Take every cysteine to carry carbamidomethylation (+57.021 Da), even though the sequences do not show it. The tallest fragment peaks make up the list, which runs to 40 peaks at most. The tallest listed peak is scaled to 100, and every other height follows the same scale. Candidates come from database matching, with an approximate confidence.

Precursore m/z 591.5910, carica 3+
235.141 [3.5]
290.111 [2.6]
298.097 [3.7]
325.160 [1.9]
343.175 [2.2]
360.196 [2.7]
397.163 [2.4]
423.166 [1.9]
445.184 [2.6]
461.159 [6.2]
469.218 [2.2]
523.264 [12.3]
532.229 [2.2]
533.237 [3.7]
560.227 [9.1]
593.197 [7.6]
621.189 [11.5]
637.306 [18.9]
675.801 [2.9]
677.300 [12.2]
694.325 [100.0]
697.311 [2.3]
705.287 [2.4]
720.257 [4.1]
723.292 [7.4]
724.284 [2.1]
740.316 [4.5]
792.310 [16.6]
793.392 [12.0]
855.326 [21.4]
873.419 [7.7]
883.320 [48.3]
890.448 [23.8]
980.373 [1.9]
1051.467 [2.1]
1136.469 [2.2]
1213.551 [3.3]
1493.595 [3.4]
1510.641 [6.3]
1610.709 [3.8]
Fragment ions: {"y3": 360.196, "y4": 523.264, "y5": 637.306, "y6": 694.325, "y7": 793.392, "y8": 890.448, "y10": 1213.551, "y11++": 675.801, "y12": 1510.641, "b3": 423.166, "b4": 560.227, "b5": 723.292, "b6": 883.320, "b7": 980.373, "b9": 1136.469, "y3-NH3": 343.175, "y6-NH3": 677.300, "y8-NH3": 873.419, "y12-NH3": 1493.595, "b5-H2O": 705.287, "a2": 235.141, "a4": 532.229, "a6": 855.326, "CH internal": 298.097, "VCH internal": 397.163, "CHY internal": 461.159, "CHYC internal": 621.189}
Leading candidate: YVCHYCPVGNYQGR
Probability: 0.99
Explained intensity: 86% | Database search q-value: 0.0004 | Protein: Cysteine-rich secretory protein 1 (Crisp1, Q03401) | Position in protein: 166-179 | Protein's organism: Mus musculus | Observed mass: 1771.751 Da | Cleavage: one end was not made by the enzyme | Order taken from the database: Y1-V2, Q12-R14

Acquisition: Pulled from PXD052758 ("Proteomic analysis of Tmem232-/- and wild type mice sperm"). The sample under study is from Mus musculus. Sample conditions: material: sperm from caudal epididymis; time: 8 weeks old; multiplexed genotypes: Tmem232 knockout and wild type. Proteins were proteolysed with trypsin. The data come from timsTOF Pro. Note that fragments of known charge are reported as if singly charged.